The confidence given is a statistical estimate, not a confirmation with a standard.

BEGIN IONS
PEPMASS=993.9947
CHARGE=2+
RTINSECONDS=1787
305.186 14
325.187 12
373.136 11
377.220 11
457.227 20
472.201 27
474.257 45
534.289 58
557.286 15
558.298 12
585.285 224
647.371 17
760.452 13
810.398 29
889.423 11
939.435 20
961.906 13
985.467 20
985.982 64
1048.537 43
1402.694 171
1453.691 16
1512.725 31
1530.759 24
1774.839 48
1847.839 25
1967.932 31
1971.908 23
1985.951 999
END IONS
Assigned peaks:
ion	m/z
y3 +TGK	305.19
y6 +GTA	534.29
y7 +I	647.37
y8 +L	760.45
y10 +C[Carbamidomethyl]Q	1048.54
y14	1402.69
y15 +Q	1530.76
y17 +DE	1774.84
b4	457.23
b5 +Q	585.29
b8 +PGA	810.40
b9 +E	939.44
b13	1453.69
y15-H2O	1512.73
prec-NH3^2	985.47
int(DEQ)	373.14
int(VDEQ)	472.20
Putative peptide: IVDEQPGAEC[Carbamidomethyl]QLIGTATGK
Probability: 99%
Also possible: none
Formula: C83H139N23O31S | Bonds covered: 9 of 18 | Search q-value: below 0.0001 | Protein: Uncharacterized protein YjeI (yjeI, P0AF70) | Location: 34-52 | Species: Escherichia coli | Precursor neutral mass: 1985.975 Da

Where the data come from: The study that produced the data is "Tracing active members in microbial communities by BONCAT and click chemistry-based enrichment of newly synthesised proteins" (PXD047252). Species in the dataset: Saccharomyces cerevisiae and Escherichia coli str. K-12 substr. W3110. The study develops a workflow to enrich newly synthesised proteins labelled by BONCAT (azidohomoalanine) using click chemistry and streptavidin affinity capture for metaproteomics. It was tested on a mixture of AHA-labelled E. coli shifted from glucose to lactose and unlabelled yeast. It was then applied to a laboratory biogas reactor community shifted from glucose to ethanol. Experimental condition: extract: newly synthesised protein eluate (amino acid-blocked streptavidin beads). Digestion of the proteins employed trypsin. MS instrument: Bruker Daltonics timsTOF series.